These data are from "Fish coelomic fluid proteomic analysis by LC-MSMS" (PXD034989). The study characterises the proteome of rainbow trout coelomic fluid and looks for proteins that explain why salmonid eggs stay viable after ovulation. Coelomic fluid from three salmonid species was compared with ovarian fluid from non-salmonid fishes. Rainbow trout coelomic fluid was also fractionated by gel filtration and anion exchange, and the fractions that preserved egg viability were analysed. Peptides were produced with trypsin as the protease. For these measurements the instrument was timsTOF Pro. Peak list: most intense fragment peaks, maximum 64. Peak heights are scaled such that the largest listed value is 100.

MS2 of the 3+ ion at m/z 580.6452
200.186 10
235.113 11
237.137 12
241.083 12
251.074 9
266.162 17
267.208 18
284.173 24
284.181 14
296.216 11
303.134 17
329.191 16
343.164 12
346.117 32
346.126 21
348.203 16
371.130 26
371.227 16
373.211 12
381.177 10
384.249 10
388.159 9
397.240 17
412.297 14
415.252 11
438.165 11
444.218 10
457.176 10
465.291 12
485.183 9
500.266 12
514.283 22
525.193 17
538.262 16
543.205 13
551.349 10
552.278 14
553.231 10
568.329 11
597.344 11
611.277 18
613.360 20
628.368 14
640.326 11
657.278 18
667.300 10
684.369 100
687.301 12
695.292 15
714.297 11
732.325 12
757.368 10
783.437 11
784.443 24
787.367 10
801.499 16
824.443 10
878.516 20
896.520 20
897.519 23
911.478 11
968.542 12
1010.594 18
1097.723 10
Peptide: GISEEQSLLVSDVVHK
Match confidence: high, 90%
Modified residues: none
Molecular formula: C75H126N20O27
Monoisotopic mass: 1738.9101 Da
Share of listed intensity explained: 22%
Measured neutral mass: 1738.914 Da
Residues the ladder does not order: G1-L8, S11-V14, H15-K16
Interpreted peaks: y6+ = 684.369, y2+ = 284.173, int. SEE = 346.126, y8-H2O+ = 878.516, y8+ = 896.520, y2-H2O+ = 266.162, y7+ = 783.437, b7-NH3+ = 714.297